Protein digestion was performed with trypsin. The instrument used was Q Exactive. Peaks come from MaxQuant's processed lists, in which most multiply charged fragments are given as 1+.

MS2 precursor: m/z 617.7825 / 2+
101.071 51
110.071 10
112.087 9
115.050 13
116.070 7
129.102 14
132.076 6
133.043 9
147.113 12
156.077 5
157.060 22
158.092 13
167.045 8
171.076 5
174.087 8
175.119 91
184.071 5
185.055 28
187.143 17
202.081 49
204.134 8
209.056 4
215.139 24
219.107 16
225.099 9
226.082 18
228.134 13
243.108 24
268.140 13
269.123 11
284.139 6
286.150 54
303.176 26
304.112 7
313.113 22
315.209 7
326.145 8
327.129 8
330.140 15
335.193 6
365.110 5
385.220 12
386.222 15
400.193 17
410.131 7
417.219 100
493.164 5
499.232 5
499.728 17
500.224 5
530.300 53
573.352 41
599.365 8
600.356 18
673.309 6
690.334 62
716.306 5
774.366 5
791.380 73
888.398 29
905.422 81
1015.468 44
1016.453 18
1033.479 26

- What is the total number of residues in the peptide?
  It has 10 residues.

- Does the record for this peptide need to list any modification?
  Yes, it bears carbamidomethylation on C6.

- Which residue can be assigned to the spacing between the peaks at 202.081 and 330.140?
  The distance between the peaks is 128.059, which fits the residue mass of glutamine (Q), 128.059.

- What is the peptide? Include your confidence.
  SNQNTC[Carbamidomethyl]INQR
Chance of being right: 99%

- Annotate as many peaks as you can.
  Q immonium (101.071), R-17 immonium (112.087), C(cam) immonium (133.043), y1-17 (158.092), a2 (174.087), y1 (175.119), b2-18 (184.071), b2-17 (185.055), b2 (202.081), internal-IN (228.134), internal-NQ (243.108), y2-17 (286.150), y2 (303.176), b3-17 (313.113), b3 (330.140), y3-17 (400.193), y3 (417.219), y4 (530.300), y5-17 (673.309), y5 (690.334), y6 (791.380), y7-17 (888.398), y7 (905.422), y8-18 (1015.468), y8-17 (1016.453), y8 (1033.479)

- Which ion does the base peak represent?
  The peak at m/z 417.219 is y3: the last 3 residues (NQR), charge 1+.

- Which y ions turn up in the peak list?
  y1, y2, y3, y4, y5, y6, y7 and y8.

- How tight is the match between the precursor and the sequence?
  From the calculated m/z, 617.7833, an error of -1.3 ppm follows.

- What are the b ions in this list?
  b2 and b3.